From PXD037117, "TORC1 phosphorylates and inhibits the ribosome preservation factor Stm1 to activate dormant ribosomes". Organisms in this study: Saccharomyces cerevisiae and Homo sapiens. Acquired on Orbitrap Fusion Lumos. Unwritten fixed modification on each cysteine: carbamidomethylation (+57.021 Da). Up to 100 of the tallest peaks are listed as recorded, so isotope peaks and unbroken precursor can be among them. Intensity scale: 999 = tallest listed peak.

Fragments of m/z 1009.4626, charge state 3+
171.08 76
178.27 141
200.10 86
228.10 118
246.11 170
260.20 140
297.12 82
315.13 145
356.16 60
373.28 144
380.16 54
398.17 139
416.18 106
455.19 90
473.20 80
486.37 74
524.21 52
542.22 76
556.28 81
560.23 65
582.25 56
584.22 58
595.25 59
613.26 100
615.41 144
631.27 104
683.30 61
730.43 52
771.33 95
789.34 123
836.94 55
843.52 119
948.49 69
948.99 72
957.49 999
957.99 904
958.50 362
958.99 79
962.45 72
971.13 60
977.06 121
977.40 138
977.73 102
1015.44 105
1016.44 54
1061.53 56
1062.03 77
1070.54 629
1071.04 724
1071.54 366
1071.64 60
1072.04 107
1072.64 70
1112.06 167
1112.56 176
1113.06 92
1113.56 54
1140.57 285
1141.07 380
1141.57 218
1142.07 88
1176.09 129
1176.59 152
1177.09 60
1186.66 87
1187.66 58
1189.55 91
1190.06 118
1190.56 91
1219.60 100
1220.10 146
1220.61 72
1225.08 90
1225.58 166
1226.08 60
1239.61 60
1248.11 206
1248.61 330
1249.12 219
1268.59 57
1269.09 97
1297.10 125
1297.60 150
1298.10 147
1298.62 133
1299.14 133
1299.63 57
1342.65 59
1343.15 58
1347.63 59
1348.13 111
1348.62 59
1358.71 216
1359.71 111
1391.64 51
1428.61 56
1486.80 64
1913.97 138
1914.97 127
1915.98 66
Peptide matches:
- SGTSTGSAGT[Phospho]PEPGSGEKGDDIDLDELLLK (very high)
Modifications: phosphorylation on T10; Chemical formula: C122H201N32O55P; Calculated monoisotopic mass: 3025.3653 Da; Observed mass: 3025.366 Da
Annotated peaks: 228.10: b3-H2O | 246.11: b3 | 260.20: y2 | 315.13: b4-H2O | 373.28: y3 | 416.18: b5-H2O | 473.20: b6-H2O | 486.37: y4 | 556.28: PGSGEK internal | 560.23: b7-H2O | 615.41: y5 | 631.27: b8-H2O | 730.43: y6 | 789.34: b10-H3PO4 | 836.94: y15++ | 843.52: y7 | 948.49: y18-H2O++ | 948.99: y18-H2O++ iso1 | 957.49: y18++ | 957.99: y18++ iso1 | 958.50: y18++ iso2 | 958.99: y18++ iso3 | 1015.44: b12-H3PO4 | 1016.44: b12-H3PO4 iso1 | 1061.53: y20-H2O++ | 1062.03: y20-H2O++ iso1 | 1070.54: y20++ | 1071.04: y20++ iso1 | 1071.54: y20++ iso2 | 1071.64: y9 | 1072.04: y20++ iso3 | 1072.64: y9 iso1 | 1112.06: y21-H3PO4++ | 1112.56: y21-H3PO4++ iso1 | 1113.06: y21-H3PO4++ iso2 | 1113.56: y21-H3PO4++ iso3 | 1140.57: y22-H3PO4++ | 1141.07: y22-H3PO4++ iso1 | 1141.57: y22-H3PO4++ iso2 | 1142.07: y22-H3PO4++ iso3 | 1176.09: y23-H3PO4++ | 1176.59: y23-H3PO4++ iso1 | 1177.09: y23-H3PO4++ iso2 | 1186.66: y10 | 1187.66: y10 iso1 | 1189.55: y22++ | 1190.06: y22++ iso1 | 1190.56: y22++ iso2 | 1219.60: y24-H3PO4++ | 1220.10: y24-H3PO4++ iso1 | 1220.61: y24-H3PO4++ iso2 | 1225.08: y23++ | 1225.58: y23++ iso1 | 1226.08: y23++ iso2 | 1248.11: y25-H3PO4++ | 1248.61: y25-H3PO4++ iso1 | 1249.12: y25-H3PO4++ iso2 | 1268.59: y24++ | 1269.09: y24++ iso1 | 1297.10: y25++ | 1297.60: y25++ iso1 | 1298.10: y25++ iso2 | 1298.62: y25++ iso3 | 1347.63: y26++ | 1348.13: y26++ iso1 | 1348.62: y26++ iso2 | 1358.71: y12 | 1359.71: y12 iso1 | 1391.64: b29-H3PO4++ | 1486.80: y13 | 1913.97: y18 | 1914.97: y18 iso1 | 1915.98: y18 iso2